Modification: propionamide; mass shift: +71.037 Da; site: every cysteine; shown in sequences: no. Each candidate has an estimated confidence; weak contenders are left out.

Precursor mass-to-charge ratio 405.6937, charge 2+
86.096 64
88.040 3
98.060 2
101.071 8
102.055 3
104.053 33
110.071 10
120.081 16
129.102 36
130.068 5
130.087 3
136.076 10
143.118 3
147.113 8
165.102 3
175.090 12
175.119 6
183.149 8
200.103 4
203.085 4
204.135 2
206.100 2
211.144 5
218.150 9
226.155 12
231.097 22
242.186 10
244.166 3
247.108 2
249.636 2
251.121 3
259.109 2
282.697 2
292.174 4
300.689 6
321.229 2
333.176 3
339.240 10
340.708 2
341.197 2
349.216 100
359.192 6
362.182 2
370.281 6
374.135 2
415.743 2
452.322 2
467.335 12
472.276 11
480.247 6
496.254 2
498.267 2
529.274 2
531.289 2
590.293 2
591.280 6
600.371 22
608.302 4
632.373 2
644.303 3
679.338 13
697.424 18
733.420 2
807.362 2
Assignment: MAQFDAK
Certainty: 0.99
Modifications: none; Molecular formula: C35H55N9O11S; Theoretical neutral mass: 809.3742 Da; Error: -1.6 ppm; Backbone bonds with an ion: 6 of 6; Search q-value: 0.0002; Source protein: Elongation factor 1-gamma (Eef1g, Q9D8N0); Taxon: Mus musculus; Order not shown by the fragments: none
Marked peaks: 129.102 = y1-H2O | 104.053 = imm. M | 120.081 = imm. F | 679.338 = y6 | 175.090 = a2 | 218.150 = y2 | 147.113 = y1 | 101.071 = imm. Q | 480.247 = y4 | 591.280 = y5-NH3 | 608.302 = y5 | 203.085 = b2 | 333.176 = y3 | 130.087 = y1-NH3 | 88.040 = imm. D | 590.293 = y5-H2O

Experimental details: This one is from Mus musculus. Sample conditions: strain: C2C12A2 myoblast subclone; material: small extracellular vesicles (exosomes) from culture supernatant; extract: ultracentrifugation exosome pellet, SDS-PAGE in-gel trypsin digest. The proteins had been digested by trypsin. Peptides were fragmented with HCD and the spectra were recorded on Orbitrap Exploris 240.